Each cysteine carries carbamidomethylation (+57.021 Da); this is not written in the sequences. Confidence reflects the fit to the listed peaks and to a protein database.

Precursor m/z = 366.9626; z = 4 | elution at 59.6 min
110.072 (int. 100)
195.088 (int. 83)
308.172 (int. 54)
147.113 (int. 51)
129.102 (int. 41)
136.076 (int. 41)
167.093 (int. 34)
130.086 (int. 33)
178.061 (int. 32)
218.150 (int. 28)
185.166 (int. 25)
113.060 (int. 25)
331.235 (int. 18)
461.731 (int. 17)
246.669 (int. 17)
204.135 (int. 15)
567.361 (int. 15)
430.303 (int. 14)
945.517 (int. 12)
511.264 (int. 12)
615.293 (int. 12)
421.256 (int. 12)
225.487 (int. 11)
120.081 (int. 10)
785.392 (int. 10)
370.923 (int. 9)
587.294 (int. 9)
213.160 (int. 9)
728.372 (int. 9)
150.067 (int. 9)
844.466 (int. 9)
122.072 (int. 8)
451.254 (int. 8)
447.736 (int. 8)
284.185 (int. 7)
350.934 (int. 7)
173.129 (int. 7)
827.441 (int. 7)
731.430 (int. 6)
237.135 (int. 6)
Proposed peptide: LGHIVTNYHVIAK
Reliability: confident
PTMs: none
Precursor mass error: -2.4 ppm
Intensity explained: 72%
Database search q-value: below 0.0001
Order taken from the database: G2-H3, N7-Y8
Interpreted peaks: 110.072 imm(H), 129.102 y1-18, 130.086 y1-17, 136.076 imm(Y), 147.113 y1, 167.093 int. GH-28, 185.166 int. IV-28, 195.088 int. GH, 213.160 int. IV, 218.150 y2, 237.135 int. HV, 284.185 y5^2+, 308.172 b3, 331.235 y3, 421.256 b4, 430.303 y4, 451.254 y12^3+, 567.361 y5, 827.441 y7-17, 844.466 y7, 945.517 y8

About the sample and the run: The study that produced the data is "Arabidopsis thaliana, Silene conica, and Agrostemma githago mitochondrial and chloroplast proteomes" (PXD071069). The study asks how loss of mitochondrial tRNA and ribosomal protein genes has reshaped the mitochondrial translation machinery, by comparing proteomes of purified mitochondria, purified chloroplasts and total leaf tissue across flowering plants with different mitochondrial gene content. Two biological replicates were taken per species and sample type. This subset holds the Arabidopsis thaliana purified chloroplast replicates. Experimental condition: organism: Arabidopsis thaliana; strain: Col-0; material: purified chloroplasts from rosette leaves; time: about 9 weeks after sowing; medium: potting mix, short day (10 h light); extract: PreOmics iST lysis, S-trap tryptic digest. Protease for the digest: trypsin. Acquisition details: instrument Q Exactive HF, fragmentation HCD.